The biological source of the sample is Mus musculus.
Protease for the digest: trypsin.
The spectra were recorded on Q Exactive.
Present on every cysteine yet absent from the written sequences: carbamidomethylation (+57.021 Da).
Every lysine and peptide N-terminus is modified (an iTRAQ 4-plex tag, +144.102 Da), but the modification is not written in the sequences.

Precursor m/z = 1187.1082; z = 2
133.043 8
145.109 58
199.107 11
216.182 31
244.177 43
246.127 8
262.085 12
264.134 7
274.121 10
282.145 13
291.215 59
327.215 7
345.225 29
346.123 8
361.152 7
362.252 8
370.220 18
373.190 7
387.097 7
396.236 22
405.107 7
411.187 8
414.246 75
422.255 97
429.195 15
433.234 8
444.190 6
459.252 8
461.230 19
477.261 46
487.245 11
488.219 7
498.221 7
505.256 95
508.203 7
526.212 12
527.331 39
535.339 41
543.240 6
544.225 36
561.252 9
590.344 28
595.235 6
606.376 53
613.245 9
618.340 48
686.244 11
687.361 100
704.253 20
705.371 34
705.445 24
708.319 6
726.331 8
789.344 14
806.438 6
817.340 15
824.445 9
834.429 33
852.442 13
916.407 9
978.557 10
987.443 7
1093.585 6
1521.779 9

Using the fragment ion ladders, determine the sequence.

The precursor at m/z 1187.1082, charge 2+, has a neutral mass of 2372.202 Da.

y series read C-terminus first; origin at water plus a proton (19.018):
y1 291.215: +272.197 = K(+144.10)
y2 422.255: +131.040 = M
y3 535.339: +113.084 = L/I
y4 606.376: +71.037 = A
y5 705.445: +99.069 = V
y7 978.557: +273.112 = possibly C(+57.02) + L/I, or S + W
y8 1093.585: +115.028 = D
y? 1521.779: +428.194 = a stretch of undetermined residues
The whole peptide (MH+) lies 851.43 above the last y ion, matching a stretch of undetermined residues

The b-ion series, read from the N-terminus, with a start of 1.007 (one proton):
b1 244.177: +243.170 = V with the terminal +144.10
b2 345.225: +101.048 = T
b3 505.256: +160.031 = C(+57.02)
b4 618.340: +113.084 = L/I
b5 705.371: +87.031 = S
b6 852.442: +147.071 = F

The steps fix VTCLSF[gap 428.194]D[gap 273.112]VALMK, where a mass stands for residues that they leave open. L is written for L/I.

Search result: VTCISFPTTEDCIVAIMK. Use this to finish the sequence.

Gap 428.194 -> PTTE (428.191)
Gap 273.112 -> C(+57.02)I (273.115)
Total: 2372.203 Da calculated, 2372.202 Da from the precursor.

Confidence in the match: 99%
Fragment ions: 291.215 y_1, 422.255 y_2, 535.339 y_3, 606.376 y_4, 705.445 y_5, 978.557 y_7, 1093.585 y_8, 1521.779 y_12, 244.177 b_1, 345.225 b_2, 505.256 b_3, 618.340 b_4, 705.371 b_5, 852.442 b_6, 327.215 b_2-H2O, 487.245 b_3-H2O, 687.361 b_5-H2O, 834.429 b_6-H2O, 216.182 a_1, 477.261 a_3, 590.344 a_4, 824.445 a_6, 199.107 internal-PT, 246.127 internal-CI-CO, 262.085 internal-TC, 274.121 internal-CI, 346.123 internal-TED, 361.152 internal-CIS, 373.190 internal-CIV, 387.097 internal-EDC-H2O, 405.107 internal-EDC, 429.195 internal-PTTE, 488.219 internal-DCIV, 544.225 internal-PTTED, 704.253 internal-PTTEDC, 133.043 immonium C(cam), 145.109 whole tag